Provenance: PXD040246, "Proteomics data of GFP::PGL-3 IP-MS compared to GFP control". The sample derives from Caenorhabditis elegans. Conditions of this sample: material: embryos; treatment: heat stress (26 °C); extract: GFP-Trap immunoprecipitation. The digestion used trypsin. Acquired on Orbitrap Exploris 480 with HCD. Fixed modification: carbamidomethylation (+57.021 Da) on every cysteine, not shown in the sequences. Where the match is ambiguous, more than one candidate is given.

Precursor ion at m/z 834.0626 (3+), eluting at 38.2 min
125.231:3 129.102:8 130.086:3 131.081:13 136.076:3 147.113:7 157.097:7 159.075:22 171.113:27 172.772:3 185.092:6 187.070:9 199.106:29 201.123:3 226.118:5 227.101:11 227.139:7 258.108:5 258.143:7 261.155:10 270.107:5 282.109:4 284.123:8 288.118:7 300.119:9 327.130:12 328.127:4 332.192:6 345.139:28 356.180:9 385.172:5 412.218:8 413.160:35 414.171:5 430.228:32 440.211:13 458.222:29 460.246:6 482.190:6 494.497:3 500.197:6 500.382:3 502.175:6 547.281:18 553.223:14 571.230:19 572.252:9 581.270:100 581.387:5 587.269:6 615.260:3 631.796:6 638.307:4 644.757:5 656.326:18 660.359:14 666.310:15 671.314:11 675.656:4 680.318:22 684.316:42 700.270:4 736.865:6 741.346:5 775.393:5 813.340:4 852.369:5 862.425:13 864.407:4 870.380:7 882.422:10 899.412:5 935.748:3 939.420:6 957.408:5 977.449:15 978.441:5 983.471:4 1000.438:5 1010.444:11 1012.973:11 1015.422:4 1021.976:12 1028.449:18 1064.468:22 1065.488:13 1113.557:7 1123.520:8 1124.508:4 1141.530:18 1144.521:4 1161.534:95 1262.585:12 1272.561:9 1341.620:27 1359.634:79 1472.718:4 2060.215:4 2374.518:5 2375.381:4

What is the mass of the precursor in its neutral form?
Mass (neutral) 2499.166 Da, computed as (m/z − 1.00728) × 3.

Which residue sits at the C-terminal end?
K, lysine.

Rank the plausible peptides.
SAEGLPEGESALPTPSDSDISQANK 0.99

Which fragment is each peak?
129.102	y(1)-H2O
130.086	y(1)-NH3
131.081	y(2)^2
147.113	y(1)
157.097	PS-CO internal
159.075	b(2)
171.113	GL internal
185.092	PS internal
187.070	EG internal
199.106	PT internal
201.123	IS internal
227.101	PE internal
258.108	AEG internal
261.155	y(2)
270.107	b(3)-H2O
282.109	PSD-H2O internal
284.123	PEG internal
288.118	b(3)
300.119	PSD internal
327.130	b(4)-H2O
332.192	y(3)
345.139	b(4)
430.228	a(5)
440.211	b(5)-H2O
458.222	b(5)
460.246	y(4)
500.197	PEGES internal
502.175	PSDSD internal
547.281	y(5)
571.230	PEGESA internal
581.270	y(11)^2
615.260	PSDSDI internal
631.796	y(12)^2
656.326	a(7)
660.359	y(6)
666.310	b(7)-H2O
671.314	y(13)-H2O^2
680.318	y(13)^2
684.316	b(7)
736.865	y(14)^2
741.346	b(8)
775.393	y(7)
852.369	b(9)-H2O
862.425	y(8)
870.380	b(9)
957.408	b(10)
977.449	y(9)
1010.444	b(11)-H2O
1012.973	y(20)-H2O^2
1021.976	y(20)^2
1028.449	b(11)
1064.468	y(10)
1123.520	b(12)-H2O
1141.530	b(12)
1144.521	y(11)-NH3
1161.534	y(11)
1262.585	y(12)
1341.620	y(13)-H2O
1359.634	y(13)
1472.718	y(14)

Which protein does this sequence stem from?
SGTA homodimerisation domain-containing protein (sgt-1, Q21746), residues 83 to 107.

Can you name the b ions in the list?
b2, b3, b4, b5, b7, b8, b9, b10, b11 and b12.